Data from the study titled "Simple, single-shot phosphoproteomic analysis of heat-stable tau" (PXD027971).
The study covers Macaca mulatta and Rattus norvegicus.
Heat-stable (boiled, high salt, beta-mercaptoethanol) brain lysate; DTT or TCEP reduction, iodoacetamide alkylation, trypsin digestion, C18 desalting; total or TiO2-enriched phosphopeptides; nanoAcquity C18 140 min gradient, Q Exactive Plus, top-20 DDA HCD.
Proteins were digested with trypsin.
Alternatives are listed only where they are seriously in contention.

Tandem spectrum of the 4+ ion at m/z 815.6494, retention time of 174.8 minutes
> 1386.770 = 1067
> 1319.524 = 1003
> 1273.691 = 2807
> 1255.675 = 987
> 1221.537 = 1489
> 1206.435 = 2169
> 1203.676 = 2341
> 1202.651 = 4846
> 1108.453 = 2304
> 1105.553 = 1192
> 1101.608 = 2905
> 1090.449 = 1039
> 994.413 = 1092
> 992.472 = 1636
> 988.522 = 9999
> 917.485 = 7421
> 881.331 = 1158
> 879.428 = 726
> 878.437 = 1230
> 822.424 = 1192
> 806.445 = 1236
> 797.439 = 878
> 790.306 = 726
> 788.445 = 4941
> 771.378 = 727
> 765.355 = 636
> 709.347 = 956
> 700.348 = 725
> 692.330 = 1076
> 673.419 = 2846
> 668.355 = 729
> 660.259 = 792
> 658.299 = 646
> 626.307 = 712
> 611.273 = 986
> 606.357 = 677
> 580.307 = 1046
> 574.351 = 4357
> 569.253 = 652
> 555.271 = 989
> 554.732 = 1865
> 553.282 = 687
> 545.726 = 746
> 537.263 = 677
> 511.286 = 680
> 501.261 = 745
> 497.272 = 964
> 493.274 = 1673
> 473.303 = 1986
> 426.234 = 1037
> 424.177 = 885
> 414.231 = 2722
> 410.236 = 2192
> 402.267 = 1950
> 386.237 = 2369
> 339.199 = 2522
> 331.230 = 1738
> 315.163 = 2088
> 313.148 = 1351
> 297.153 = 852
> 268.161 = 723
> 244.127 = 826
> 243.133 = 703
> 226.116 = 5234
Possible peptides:
- LSNVSSS[+79.9663]GS[+79.9663]INLLESPQLATLAEDVTAALAK - possible
- LSNVSS[+79.9663]SGS[+79.9663]INLLESPQLATLAEDVTAALAK - unlikely
- LSNVSS[+79.9663]S[+79.9663]GSINLLESPQLATLAEDVTAALAK - unlikely
Observed mass: 3258.568 Da
Labelled peaks (top candidate): 226.116 internal PQ; 243.133 internal LE; 244.127 internal TAA; 297.153 b3-H2O; 313.148 internal SPQ; 315.163 b3; 331.230 y3; 339.199 internal PQL; 386.237 a4; 402.267 y4; 410.236 internal PQLA; 414.231 b4; 426.234 internal SPQL; 473.303 y5; 501.261 b5; 511.286 internal PQLAT; 574.351 y6; 673.419 y7; 788.445 y8; 797.439 y16-H2O²⁺; 806.445 y16²⁺; 881.331 b9-H3PO4; 917.485 y9; 988.522 y10; 994.413 b10-H3PO4; 1101.608 y11; 1108.453 b11-H3PO4; 1202.651 y12; 1206.435 b11; 1221.537 b12-H3PO4; 1255.675 y13-H2O; 1273.691 y13; 1319.524 b12; 1386.770 y14